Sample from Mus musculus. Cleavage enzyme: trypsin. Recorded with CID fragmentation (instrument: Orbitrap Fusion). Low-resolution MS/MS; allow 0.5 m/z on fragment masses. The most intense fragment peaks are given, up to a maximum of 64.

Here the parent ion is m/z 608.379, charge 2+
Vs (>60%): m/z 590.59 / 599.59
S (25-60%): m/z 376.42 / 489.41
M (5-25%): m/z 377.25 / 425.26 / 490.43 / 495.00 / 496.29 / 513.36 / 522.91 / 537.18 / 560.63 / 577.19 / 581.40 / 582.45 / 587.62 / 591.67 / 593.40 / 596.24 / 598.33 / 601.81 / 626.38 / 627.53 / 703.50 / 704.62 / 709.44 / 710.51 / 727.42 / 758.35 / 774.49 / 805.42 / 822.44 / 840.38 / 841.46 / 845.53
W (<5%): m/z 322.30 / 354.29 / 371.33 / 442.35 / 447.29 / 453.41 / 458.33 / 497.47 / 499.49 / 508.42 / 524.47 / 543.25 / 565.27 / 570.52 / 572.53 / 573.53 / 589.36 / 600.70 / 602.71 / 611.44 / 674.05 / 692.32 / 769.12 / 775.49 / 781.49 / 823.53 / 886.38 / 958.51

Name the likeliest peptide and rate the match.
QELAALTLK[TMT6plex] 99%

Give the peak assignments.
371.33 b3, 376.42 y1, 377.25 y1 M+1, 425.26 b4-NH3, 442.35 b4, 489.41 y2, 490.43 y2 M+1, 496.29 b5-NH3, 497.47 b5-NH3 M+1, 513.36 b5, 590.59 y3, 591.67 y3 M+1, 598.33 a6, 599.59 prec-H2O^2, 626.38 b6, 703.50 y4, 704.62 y4 M+1, 709.44 b7-H2O, 727.42 b7, 774.49 y5, 775.49 y5 M+1, 822.44 b8-H2O, 840.38 b8, 841.46 b8 M+1, 845.53 y6

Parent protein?
SUN domain-containing protein 2 (Sun2, Q8BJS4), residues 437 to 445.